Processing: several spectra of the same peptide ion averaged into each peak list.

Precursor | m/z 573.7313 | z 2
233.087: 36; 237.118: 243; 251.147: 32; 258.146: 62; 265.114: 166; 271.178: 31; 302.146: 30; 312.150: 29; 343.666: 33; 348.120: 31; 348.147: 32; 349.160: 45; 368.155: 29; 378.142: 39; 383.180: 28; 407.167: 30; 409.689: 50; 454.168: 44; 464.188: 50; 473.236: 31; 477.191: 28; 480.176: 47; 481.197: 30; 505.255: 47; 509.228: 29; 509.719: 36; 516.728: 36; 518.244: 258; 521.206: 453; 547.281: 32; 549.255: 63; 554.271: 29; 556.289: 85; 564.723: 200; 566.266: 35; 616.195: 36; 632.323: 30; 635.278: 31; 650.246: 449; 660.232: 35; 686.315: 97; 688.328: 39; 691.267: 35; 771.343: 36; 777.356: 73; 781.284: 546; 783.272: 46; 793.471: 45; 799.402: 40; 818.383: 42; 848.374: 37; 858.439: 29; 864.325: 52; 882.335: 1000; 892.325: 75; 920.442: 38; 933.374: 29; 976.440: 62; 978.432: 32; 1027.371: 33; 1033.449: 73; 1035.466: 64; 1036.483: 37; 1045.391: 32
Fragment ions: 464.188 [y3+ +EC[+57.0215]R], 521.206 [y4+ +G], 650.246 [y5+ +E], 781.284 [y6+ +M], 882.335 [y7+ +T], 1045.391 [y8+ +Y], 265.114 [b2+ +TY], 864.325 [y7-H2O+], 348.147 [b3-H2O+], 237.118 [a2+], 564.723 [p-H2O++], 233.087 [int(TM)]
Peptide: TYTMEGEC[+57.0215]R
Posterior probability: 0.99
Mods: carbamidomethylation on C8
Theoretical neutral mass: 1145.4481 Da
Share of listed intensity explained: 58%
Backbone bonds with an ion: 6 of 8
Residues the ladder does not order: E7-R9

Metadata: Sample: Zea mays. How were the ions fragmented? By CID.